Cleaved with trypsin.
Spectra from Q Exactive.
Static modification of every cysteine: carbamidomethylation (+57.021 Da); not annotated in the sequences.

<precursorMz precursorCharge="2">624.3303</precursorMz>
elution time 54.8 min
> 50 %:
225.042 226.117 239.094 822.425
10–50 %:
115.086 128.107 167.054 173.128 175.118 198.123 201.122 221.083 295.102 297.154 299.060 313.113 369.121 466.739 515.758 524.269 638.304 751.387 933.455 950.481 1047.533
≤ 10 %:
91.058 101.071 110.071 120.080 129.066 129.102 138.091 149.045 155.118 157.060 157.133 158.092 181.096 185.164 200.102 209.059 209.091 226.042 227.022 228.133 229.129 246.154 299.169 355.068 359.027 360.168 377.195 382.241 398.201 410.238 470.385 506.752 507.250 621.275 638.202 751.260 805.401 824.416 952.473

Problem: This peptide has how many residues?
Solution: The peptide has 11 residues.

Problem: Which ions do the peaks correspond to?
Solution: 101.071 is imm(Q) | 120.080 is imm(F) | 158.092 is y1-NH3 | 173.128 is a2 | 175.118 is y1 | 198.123 is PQ-CO internal | 200.102 is QA internal | 201.122 is b2 | 226.117 is PQ internal | 228.133 is IN internal | 229.129 is y2-NH3 | 246.154 is y2 | 297.154 is PQA internal | 299.169 is AIN internal | 360.168 is y3-NH3 | 377.195 is y3 | 398.201 is TPQA internal | 410.238 is PQAI internal | 515.758 is y9-NH3++ | 621.275 is y5-NH3 | 638.304 is y5 | 751.387 is y6 | 805.401 is y7-NH3 | 822.425 is y7 | 933.455 is y8-NH3 | 950.481 is y8 | 1047.533 is y9

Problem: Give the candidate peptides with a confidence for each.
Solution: VTPQAINFMAR (confidence 0.99)

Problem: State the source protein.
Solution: Riboflavin biosynthesis protein RibBA (ribBA, A0A0K2G9V5), residues 42 to 52.

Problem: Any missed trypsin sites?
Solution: No missed cleavages.

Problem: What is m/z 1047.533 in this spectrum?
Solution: The ion y9 accounts for m/z 1047.533: the last 9 residues (PQAINFMAR), charge 1+.

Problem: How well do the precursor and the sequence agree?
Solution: Theory gives m/z 624.3319; the error is then -2.5 ppm.